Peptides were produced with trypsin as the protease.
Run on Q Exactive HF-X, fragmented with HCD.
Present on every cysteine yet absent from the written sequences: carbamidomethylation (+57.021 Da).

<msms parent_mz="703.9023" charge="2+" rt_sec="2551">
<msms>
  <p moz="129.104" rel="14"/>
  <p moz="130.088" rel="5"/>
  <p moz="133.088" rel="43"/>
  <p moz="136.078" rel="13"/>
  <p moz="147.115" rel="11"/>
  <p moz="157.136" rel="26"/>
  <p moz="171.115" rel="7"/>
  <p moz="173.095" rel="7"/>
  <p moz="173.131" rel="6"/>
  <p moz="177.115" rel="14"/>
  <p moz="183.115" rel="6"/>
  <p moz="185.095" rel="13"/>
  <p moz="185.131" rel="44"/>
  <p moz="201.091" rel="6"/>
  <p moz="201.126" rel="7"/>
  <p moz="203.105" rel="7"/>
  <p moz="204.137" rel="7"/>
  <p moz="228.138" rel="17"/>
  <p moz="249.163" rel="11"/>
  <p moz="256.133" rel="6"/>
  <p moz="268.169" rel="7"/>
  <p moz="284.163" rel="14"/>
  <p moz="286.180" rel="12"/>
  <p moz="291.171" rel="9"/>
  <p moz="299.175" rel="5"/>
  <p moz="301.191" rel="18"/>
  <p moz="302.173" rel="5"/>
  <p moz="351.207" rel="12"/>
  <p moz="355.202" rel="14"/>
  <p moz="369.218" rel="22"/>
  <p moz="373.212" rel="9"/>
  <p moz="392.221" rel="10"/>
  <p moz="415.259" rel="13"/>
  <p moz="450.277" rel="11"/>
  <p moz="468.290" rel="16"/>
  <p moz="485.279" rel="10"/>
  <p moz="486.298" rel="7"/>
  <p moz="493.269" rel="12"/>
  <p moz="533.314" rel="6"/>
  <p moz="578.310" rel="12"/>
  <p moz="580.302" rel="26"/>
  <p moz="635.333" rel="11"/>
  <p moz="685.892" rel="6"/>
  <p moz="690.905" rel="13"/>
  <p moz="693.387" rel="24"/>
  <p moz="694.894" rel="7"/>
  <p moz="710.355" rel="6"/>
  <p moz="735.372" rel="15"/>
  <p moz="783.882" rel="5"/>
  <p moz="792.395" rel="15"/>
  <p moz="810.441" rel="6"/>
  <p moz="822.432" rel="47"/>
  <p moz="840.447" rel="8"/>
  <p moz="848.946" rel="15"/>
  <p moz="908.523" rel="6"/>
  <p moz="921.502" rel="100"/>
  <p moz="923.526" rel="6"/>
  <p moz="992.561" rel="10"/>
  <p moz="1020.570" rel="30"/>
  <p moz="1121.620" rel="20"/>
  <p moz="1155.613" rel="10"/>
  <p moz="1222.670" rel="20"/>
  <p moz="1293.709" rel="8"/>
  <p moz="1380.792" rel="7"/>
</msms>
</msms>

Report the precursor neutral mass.
A neutral mass of 1405.790 Da follows from (m/z − 1.00728) × 2.

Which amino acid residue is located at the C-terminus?
It is lysine (K).

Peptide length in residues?
Residues: 14.

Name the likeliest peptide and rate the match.
IATTVVELSTTGSK - 99%

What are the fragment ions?
147.12,y(1)
291.17,y(3)
392.22,y(4)
493.27,y(5)
580.30,y(6)
693.39,y(7)
822.43,y(8)
921.50,y(9)
1020.57,y(10)
1121.62,y(11)
1222.67,y(12)
1293.71,y(13)
185.13,b(2)
286.18,b(3)
486.30,b(5)
129.10,y(1)-H2O
130.09,y(1)-NH3
268.17,b(3)-H2O
369.22,b(4)-H2O
468.29,b(5)-H2O
157.14,a(2)
694.89,precursor-H2O²⁺
173.10,AT internal
173.13,TV-CO internal
183.12,TV-H2O internal
185.10,TT-H2O internal
201.13,TV internal
203.11,TT internal
284.16,TTV-H2O internal
302.17,TTV internal
373.21,ATTV internal

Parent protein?
ABC-F family ATP-binding cassette domain-containing protein (MX635_07850, A0AAW8RDK3, Carnobacterium divergens), residues 510 to 523.

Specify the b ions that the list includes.
b2, b3 and b5.

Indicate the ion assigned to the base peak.
m/z 921.502: y(9), the last 9 residues (VELSTTGSK), charge 1+.